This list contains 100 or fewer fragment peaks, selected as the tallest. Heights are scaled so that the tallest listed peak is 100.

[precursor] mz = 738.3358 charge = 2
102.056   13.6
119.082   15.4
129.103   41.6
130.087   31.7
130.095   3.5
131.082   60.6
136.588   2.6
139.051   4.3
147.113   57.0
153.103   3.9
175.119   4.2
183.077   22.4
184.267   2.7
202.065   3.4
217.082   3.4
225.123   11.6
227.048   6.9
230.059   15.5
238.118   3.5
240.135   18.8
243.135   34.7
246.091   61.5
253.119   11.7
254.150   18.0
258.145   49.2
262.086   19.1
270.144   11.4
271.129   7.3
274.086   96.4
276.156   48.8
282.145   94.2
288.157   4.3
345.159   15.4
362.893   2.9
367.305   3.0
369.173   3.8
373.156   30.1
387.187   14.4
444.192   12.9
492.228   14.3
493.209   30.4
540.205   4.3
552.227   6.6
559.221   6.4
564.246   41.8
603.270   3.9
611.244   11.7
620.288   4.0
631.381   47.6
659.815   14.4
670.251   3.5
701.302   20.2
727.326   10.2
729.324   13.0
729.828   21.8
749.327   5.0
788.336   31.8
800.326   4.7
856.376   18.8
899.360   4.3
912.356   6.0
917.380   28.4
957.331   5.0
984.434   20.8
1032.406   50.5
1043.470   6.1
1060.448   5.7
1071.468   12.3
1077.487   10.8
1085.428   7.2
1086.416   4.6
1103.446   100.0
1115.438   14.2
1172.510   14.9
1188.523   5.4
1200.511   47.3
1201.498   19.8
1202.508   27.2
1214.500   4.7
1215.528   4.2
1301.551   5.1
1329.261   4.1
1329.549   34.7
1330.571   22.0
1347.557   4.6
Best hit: [Acetyl]-DLQGRDEQSEEK
Reliability: 75%
Measured neutral mass: 1474.657 Da
Explained peaks: immonium E = 102.056, y1-H2O = 129.103, y1-NH3 = 130.087, y1 = 147.113, a2 = 243.135, b2-H2O = 253.119, y2-H2O = 258.145, b2 = 271.129, y2 = 276.156, y3-H2O = 387.187, y4 = 492.228, y10 2+ = 603.270, y5 = 620.288, y11 2+ = 659.815, parent-H2O 2+ = 729.324, parent-NH3 2+ = 729.828, y6 = 749.327, b7 = 856.376, b8 = 984.434, a9 = 1043.470, y9-NH3 = 1060.448, b9 = 1071.468, y9 = 1077.487, a10 = 1172.510, y10-NH3 = 1188.523, b10 = 1200.511, a11 = 1301.551, b11 = 1329.549

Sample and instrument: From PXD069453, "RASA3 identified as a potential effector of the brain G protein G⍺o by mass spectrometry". The biological source of the sample is Mus musculus. Protease: trypsin. Precursors were fragmented using HCD; instrument: Q Exactive Plus.